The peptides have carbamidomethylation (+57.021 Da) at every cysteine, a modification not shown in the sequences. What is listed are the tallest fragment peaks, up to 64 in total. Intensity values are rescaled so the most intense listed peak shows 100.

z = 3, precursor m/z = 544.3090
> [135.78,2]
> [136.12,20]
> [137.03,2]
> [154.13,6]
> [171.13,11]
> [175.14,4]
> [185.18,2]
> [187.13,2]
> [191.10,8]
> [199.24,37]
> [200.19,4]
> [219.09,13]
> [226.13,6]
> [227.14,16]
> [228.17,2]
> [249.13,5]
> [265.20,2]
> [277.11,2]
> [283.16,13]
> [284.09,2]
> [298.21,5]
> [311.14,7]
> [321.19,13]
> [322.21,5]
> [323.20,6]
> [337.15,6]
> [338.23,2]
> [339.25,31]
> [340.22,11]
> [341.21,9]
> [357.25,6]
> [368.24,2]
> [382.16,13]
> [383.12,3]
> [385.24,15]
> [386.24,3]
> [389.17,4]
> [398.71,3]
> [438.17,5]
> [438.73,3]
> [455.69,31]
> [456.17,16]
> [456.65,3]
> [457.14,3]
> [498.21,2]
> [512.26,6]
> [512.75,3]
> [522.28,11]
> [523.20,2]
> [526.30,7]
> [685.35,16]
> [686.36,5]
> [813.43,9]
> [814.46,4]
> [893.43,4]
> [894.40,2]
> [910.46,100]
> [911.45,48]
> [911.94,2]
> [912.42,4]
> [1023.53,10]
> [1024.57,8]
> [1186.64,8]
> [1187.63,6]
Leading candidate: LIAFYLPQYHPIR
Confidence: almost certain, 99%
Backbone bonds with an ion: 10 of 12
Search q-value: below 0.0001
Species: Trichodesmium erythraeum
Precursor neutral mass: 1629.905 Da
Identified fragments:
y1 +R 175.14
y3 +PI 385.24
y4 +H 522.28
y5 +Y 685.35
y6 +Q 813.43
y7 +P 910.46
y7(2+) 455.69
y8 +L 1023.53
y8(2+) 512.26
y9 +Y 1186.64
b2 +LI 227.14
b3 +A 298.21
y3-NH3 368.24
y7-NH3 893.43
a2 199.24
imm(Y) 136.12
y3+i 386.24
y4+i 523.20
y5+i 686.36
y6+i 814.46
y7-NH3+i 894.40
y7+i 911.45
y8+i 1024.57
y9+i 1187.63

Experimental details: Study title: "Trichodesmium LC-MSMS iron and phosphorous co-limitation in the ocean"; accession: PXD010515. Taxonomy: Trichodesmium erythraeum IMS101. Experimental condition: strain: IMS101. Protease used: trypsin. For these measurements the instrument was Orbitrap Fusion. Fragment m/z values are accurate only to about 0.5.